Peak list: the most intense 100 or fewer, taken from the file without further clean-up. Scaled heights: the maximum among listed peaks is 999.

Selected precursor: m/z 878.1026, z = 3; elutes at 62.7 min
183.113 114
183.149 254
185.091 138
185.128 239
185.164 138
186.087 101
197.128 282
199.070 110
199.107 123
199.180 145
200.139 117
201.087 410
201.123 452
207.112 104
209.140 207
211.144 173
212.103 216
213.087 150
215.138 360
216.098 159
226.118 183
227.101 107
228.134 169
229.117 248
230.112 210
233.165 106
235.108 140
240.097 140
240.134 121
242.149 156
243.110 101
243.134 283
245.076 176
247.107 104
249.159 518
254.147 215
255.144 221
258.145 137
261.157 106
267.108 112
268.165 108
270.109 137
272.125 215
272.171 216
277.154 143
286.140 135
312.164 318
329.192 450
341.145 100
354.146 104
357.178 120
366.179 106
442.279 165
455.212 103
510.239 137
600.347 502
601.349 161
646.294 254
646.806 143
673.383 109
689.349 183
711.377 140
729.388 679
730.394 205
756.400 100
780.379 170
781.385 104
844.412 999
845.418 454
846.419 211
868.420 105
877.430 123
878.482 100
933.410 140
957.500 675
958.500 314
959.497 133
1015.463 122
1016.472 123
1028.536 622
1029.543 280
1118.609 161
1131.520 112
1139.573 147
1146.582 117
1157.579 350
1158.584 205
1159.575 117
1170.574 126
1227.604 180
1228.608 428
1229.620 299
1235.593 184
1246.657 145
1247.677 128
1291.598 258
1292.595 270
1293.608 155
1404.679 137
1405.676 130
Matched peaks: [(844.412, "y8"), (729.388, "y7"), (957.500, "y9"), (1028.536, "y10"), (249.159, "a2"), (600.347, "y6"), (845.418, "y8 isotope"), (329.192, "y3"), (1228.608, "y12"), (1157.579, "y11"), (312.164, "y3-NH3"), (958.500, "y9 isotope"), (1229.620, "y12 isotope"), (1029.543, "y10 isotope"), (1292.595, "b11 isotope"), (1291.598, "b11"), (646.294, "b11++"), (255.144, "y2-NH3"), (272.171, "y2"), (272.125, "internal AEA"), (846.419, "y8 2nd isotope"), (730.394, "y7 isotope"), (1158.584, "y11 isotope"), (1227.604, "b11-CH4SO"), (780.379, "b6"), (442.279, "y4"), (601.349, "y6 isotope"), (242.149, "internal GLA"), (1293.608, "b11 2nd isotope"), (1139.573, "y11-H2O"), (277.154, "b2"), (711.377, "y7-H2O"), (1404.679, "b12"), (286.140, "internal DGL"), (959.497, "y9 2nd isotope"), (1405.676, "b12 isotope"), (1170.574, "b10-CH4SO"), (357.178, "internal DGLA"), (268.165, "internal IGP"), (781.385, "b6 isotope"), (455.212, "internal PLED")]
Top candidate: LYM(+15.99)EARPLEDGLAEAIDEGTIGPR
Confidence: 0.99
Chemical formula: C113H182N30O40S | Neutral mass: 2631.286 Da

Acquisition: The digestion used trypsin. MS/MS fragmentation: HCD.